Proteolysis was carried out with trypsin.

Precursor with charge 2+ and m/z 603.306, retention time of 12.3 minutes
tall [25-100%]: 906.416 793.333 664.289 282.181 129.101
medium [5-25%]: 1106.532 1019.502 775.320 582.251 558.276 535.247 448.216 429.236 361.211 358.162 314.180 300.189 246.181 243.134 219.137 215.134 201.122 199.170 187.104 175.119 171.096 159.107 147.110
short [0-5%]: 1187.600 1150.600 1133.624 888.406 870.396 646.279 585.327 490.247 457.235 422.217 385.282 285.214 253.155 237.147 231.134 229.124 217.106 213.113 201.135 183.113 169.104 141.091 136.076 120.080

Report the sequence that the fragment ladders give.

A neutral mass of 1204.597 Da follows from the precursor at m/z 603.306 with charge 2+.

y ladder, read from the C-terminal end, beginning with water plus a proton (19.018):
y1 175.119: +156.101 = R
y? 448.216: +273.097 = a gap that may be S + W (this step gives no order)
y? 535.247: +87.031 = S
y? 664.289: +129.042 = E
y? 793.333: +129.044 = E
y? 906.416: +113.083 = L/I
y? 1019.502: +113.086 = L/I
y? 1106.532: +87.030 = S
MH+ exceeds the last y ion by 99.07, corresponding to V

These steps get as far as VSLLEES[gap 273.097]R, leaving the gaps open. Read L as L or I.

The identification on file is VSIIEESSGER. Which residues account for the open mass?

- SGE: calculated 273.096, observed 273.097
Its calculated mass is 1204.594 Da, and the precursor gives 1204.597.

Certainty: high
Assignments: [(175.119, "y1"), (183.113, "int. SI-H2O"), (201.122, "int. SI"), (243.134, "int. IE"), (282.181, "b3-H2O"), (300.189, "b3"), (448.216, "y4"), (535.247, "y5"), (646.279, "y6-H2O"), (664.289, "y6"), (775.320, "y7-H2O"), (793.333, "y7"), (888.406, "y8-H2O"), (906.416, "y8"), (1019.502, "y9"), (1106.532, "y10")]